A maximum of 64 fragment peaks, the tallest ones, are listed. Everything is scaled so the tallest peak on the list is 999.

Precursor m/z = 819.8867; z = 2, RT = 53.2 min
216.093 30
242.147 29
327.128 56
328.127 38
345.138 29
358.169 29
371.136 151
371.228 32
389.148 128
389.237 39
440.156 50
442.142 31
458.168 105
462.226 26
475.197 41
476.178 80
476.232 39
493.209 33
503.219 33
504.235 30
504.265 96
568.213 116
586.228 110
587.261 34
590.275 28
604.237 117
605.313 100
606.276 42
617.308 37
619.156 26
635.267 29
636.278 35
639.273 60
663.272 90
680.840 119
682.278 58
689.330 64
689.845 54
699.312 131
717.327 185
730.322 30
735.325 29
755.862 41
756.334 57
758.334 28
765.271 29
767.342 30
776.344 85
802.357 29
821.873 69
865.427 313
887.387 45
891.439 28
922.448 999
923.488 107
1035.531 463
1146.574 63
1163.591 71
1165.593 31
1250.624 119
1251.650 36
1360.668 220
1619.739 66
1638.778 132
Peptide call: EMQSQLGPYTDELK
Certainty: 99%
Mods: none
Chemical formula: C70H111N17O26S
Calculated monoisotopic mass: 1637.7607 Da
Matched intensity: 69%
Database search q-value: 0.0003
Neutral mass: 1637.759 Da
Order not shown by the fragments: E1-M2, P8-Y9, E12-K14
Fragment assignments:
922.448  y8
1035.531  y9
865.427  y7
1360.668  y12-H2O
717.327  b6
371.136  b3-H2O
699.312  b6-H2O
389.148  b3
680.840  y12-H2O++
1250.624  y11
604.237  b5
586.228  b5-H2O
458.168  b4-H2O
605.313  y5
504.265  y4
476.178  b4
1163.591  y10
689.330  a6
1146.574  y10-NH3
756.334  b7-H2O
689.845  y12++
475.197  internal-MQSQ
389.237  y3
617.308  y11-NH3++
371.228  y3-H2O
242.147  internal-QL

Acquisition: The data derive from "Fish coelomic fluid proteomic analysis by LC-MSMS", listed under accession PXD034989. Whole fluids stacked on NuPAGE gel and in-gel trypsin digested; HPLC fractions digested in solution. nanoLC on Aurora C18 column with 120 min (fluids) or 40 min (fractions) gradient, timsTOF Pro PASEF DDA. Proteolysis: trypsin. The instrument in this experiment was timsTOF Pro.